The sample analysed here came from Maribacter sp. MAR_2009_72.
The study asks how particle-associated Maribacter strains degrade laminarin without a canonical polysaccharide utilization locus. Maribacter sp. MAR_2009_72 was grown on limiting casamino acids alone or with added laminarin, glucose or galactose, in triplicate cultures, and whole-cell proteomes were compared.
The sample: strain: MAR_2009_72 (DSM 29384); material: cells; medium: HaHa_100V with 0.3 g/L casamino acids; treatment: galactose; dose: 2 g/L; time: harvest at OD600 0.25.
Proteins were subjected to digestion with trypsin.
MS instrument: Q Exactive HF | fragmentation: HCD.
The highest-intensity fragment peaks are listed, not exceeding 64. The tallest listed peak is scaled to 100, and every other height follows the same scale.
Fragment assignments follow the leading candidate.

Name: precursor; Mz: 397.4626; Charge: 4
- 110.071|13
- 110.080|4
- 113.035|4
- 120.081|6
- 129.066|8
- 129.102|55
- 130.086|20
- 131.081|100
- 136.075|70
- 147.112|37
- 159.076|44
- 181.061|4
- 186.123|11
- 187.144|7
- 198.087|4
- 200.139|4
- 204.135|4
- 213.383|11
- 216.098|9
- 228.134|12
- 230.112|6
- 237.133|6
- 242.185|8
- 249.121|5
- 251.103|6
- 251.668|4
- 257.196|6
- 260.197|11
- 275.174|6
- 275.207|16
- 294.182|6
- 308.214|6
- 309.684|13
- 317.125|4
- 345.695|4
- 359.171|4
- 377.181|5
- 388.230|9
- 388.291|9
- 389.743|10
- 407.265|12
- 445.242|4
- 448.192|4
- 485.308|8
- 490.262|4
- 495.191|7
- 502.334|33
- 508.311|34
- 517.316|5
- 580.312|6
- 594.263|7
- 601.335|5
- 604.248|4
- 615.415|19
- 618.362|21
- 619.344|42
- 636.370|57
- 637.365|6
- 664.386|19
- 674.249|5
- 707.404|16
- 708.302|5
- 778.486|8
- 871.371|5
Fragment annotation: immonium H (110.071); y1-H2O (129.102); y1-NH3 (130.086); immonium Y (136.075); y1 (147.112); b2-H2O (198.087); b2 (216.098); y4 2+ (251.668); y2-H2O (257.196); y2 (275.207); y5 2+ (308.214); y3 (388.291); y6 2+ (389.743); y4-NH3 (485.308); internal HNQD (495.191); y4 (502.334); y5 (615.415); y6 (778.486)
Ranked matches:
#1 TNVHNQDYLNIKK (confidence 99%)
Elemental formula: C69H111N21O22 | Theoretical neutral mass: 1585.8213 Da | Share of listed intensity explained: 37% | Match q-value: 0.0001 | Precursor neutral mass: 1585.821 Da | Residues the ladder does not order: T1-N2, V3-D7